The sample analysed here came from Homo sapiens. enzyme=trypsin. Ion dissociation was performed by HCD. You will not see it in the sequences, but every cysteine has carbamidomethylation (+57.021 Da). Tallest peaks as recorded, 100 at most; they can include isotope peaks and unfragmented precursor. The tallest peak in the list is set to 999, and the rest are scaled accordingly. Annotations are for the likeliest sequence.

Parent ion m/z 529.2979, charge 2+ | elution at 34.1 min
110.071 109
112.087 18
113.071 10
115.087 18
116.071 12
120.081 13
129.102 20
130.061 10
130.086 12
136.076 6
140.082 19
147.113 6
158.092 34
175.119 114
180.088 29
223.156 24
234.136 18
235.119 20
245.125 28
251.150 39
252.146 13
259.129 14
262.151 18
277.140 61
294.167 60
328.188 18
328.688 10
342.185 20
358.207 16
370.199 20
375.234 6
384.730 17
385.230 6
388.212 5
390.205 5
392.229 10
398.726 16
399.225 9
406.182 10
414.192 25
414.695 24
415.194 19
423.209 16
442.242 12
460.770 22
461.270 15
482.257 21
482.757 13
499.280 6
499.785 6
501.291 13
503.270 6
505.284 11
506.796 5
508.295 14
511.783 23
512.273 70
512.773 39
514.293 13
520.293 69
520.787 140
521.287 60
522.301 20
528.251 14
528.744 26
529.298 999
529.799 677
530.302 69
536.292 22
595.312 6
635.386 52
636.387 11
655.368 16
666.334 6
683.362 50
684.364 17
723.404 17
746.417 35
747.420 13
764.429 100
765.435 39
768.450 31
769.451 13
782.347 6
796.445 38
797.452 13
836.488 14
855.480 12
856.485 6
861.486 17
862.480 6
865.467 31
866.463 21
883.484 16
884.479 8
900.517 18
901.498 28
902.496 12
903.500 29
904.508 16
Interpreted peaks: 175.119 -> y1 +R, 262.151 -> y2 +S, 375.234 -> y3 +L, 522.301 -> y4 +F, 635.386 -> y5 +L, 764.429 -> y6 +E, 460.770 -> y7^2+ +R, 294.167 -> b2 +HR, 423.209 -> b3 +E, 536.292 -> b4 +L, 683.362 -> b5 +F, 342.185 -> b5^2+, 796.445 -> b6 +L, 398.726 -> b6^2+, 883.484 -> b7 +S, 442.242 -> b7^2+, 158.092 -> y1-NH3, 245.125 -> y2-NH3, 358.207 -> y3-NH3, 746.417 -> y6-H2O, 903.500 -> y7-NH3, 277.140 -> b2-NH3, 406.182 -> b3-NH3, 666.334 -> b5-NH3, 865.467 -> b7-H2O, 508.295 -> a4, 655.368 -> a5, 768.450 -> a6, 855.480 -> a7, 520.293 -> p-H2O^2+, 520.787 -> p-NH3^2+, 529.298 -> p^2+, 390.205 -> ELF internal, 110.071 -> immonium H, 112.087 -> immonium R-NH3, 120.081 -> immonium F, 399.225 -> b6^2+ isotope, 461.270 -> y7^2+ isotope, 521.287 -> p-NH3^2+ isotope, 529.799 -> p^2+ isotope, 530.302 -> p^2+ 2nd isotope, 636.387 -> y5 isotope, 684.364 -> b5 isotope, 747.420 -> y6-H2O isotope, 765.435 -> y6 isotope, 769.451 -> a6 isotope, 797.452 -> b6 isotope, 856.485 -> a7 isotope, 866.463 -> b7-H2O isotope, 904.508 -> y7-NH3 isotope
First choice: HRELFLSR
Probability: 0.99
Modified residues: none; Intensity explained: 80%; Measured neutral mass: 1056.581 Da; Stretches of unproven order: none